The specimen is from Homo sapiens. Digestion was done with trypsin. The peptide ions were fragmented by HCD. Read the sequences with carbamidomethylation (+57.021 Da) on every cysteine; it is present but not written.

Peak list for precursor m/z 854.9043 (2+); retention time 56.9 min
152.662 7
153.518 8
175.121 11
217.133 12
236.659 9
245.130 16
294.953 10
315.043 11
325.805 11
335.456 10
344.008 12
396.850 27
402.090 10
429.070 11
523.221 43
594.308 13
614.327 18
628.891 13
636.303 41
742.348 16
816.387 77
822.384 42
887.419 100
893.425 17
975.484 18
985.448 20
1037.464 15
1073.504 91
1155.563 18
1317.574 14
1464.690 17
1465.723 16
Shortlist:
1. PFYDLWASDNPLDR, probability 99%
PTMs: none
Calculated mass: 1707.7893 Da
Precursor mass error: +2.8 ppm
Explained intensity: 64%
Cleavages seen: 7 of 13
Precursor neutral mass: 1707.794 Da
Residues the ladder does not order: P1-F2, Y3-D4, S8-D9, N10-D13
Annotated peaks:
152.662 7 ?
153.518 8 ?
175.121 11 y1
217.133 12 a2
236.659 9 ?
245.130 16 b2
294.953 10 ?
315.043 11 ?
325.805 11 ?
335.456 10 ?
344.008 12 ?
396.850 27 ?
402.090 10 ?
429.070 11 ?
523.221 43 b4
594.308 13 ?
614.327 18 y5
628.891 13 ?
636.303 41 b5
742.348 16 ?
816.387 77 y7
822.384 42 b6
887.419 100 y8
893.425 17 b7
975.484 18 ?
985.448 20 ?
1037.464 15 ?
1073.504 91 y9
1155.563 18 ?
1317.574 14 ?
1464.690 17 y12
1465.723 16 ?